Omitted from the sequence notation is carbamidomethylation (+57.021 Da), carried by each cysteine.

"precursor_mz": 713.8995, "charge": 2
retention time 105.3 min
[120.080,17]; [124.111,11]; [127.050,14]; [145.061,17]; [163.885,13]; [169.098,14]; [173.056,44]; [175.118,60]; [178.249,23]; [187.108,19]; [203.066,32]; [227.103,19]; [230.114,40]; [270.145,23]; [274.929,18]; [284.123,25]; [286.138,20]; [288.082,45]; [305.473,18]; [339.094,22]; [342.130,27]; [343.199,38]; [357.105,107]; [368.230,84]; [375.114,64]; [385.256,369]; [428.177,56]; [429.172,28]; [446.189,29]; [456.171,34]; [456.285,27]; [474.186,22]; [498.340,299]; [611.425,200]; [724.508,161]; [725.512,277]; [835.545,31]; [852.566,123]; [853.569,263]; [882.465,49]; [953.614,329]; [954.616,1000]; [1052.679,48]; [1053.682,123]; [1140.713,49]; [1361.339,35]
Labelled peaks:
175.118 y1
385.256 y3
498.340 y4
611.425 y5
724.508 y6
852.566 y7
953.614 y8
1052.679 y9
173.056 b2
288.082 b3
375.114 b4
474.186 b5
368.230 y3-NH3
835.545 y7-NH3
357.105 b4-H2O
456.171 b5-H2O
145.061 a2
446.189 a5
169.098 internal SV-H2O
187.108 internal SV
203.066 internal DS
230.114 internal TQ
343.199 internal TQL
456.285 internal TQLI
ID: GDDSVTQLILPIR (99%)
Calculated monoisotopic mass: 1425.7827 Da | Bonds covered: 10 of 12 | Observed mass: 1425.784 Da

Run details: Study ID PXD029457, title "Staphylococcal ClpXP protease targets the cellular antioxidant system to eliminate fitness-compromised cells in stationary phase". The sample derives from Staphylococcus aureus. Enzymatic digestion was performed using trypsin. The mass spectrometer was Orbitrap Fusion Lumos.